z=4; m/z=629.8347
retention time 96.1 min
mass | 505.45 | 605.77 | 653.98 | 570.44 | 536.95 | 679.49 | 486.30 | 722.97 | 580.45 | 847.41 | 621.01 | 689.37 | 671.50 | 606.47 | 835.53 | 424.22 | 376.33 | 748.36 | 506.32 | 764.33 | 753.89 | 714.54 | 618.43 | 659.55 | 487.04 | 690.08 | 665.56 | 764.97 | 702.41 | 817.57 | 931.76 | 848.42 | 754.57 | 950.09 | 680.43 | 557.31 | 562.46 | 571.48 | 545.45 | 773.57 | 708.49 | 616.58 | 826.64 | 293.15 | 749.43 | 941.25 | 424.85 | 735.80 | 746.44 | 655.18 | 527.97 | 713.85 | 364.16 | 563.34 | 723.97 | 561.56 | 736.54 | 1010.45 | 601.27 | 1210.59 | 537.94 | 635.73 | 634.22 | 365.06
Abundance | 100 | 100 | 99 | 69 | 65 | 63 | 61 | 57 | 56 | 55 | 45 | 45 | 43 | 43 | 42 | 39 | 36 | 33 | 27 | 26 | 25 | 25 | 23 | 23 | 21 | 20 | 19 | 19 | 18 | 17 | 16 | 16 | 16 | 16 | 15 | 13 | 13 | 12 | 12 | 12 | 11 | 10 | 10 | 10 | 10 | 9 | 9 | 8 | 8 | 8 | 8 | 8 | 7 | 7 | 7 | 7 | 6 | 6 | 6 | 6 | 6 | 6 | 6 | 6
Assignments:
  376.33 y1+ +K(+229.16)
  505.45 y2+ +E
  618.43 y3+ +L
  746.44 y4+ +Q
  486.30 y6++ +PQ
  536.95 y7++ +T
  580.45 y8++ +S
  653.98 y9++ +F
  689.37 y10++ +A
  753.89 y11++ +E
  835.53 y12++ +Y
  563.34 b3+ +(+229.16)-DFA
  634.22 b4+ +A
  748.36 b5+ +N
  847.41 b6+ +V
  1010.45 b7+ +Y
  1210.59 b9+ +EA
  605.77 b9++
  679.49 b10++ +F
  722.97 b11++ +S
  773.57 b12++ +T
  950.09 b15++ +PQQ
  826.64 y12-H2O++
  713.85 b11-H2O++
  506.32 y2+ M+1
  749.43 b5+ M+1
  848.42 b6+ M+1
Interpretation: (+229.16)-DFAANVYEAFSTPQQLEK(+229.16)
Probability: 0.99
PTMs: a TMT 6/10/11-plex tag on the N-terminus and a TMT 6/10/11-plex tag on K18 | Molecular formula: C109[13C]8H176N24[15N]2O35 | Matched intensity: 60% | Protein: Peroxisomal biogenesis factor 3 (Pex3, Q9QXY9) | Residues: 355-372 | Organism: Mus musculus | Precursor neutral mass: 2515.310 Da

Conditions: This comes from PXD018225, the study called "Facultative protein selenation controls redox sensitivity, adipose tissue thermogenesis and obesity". The sample was prepared from Mus musculus. Digested with trypsin. Precursors were fragmented using CID; instrument: LTQ Orbitrap Velos. Fragment m/z values are accurate only to about 0.5.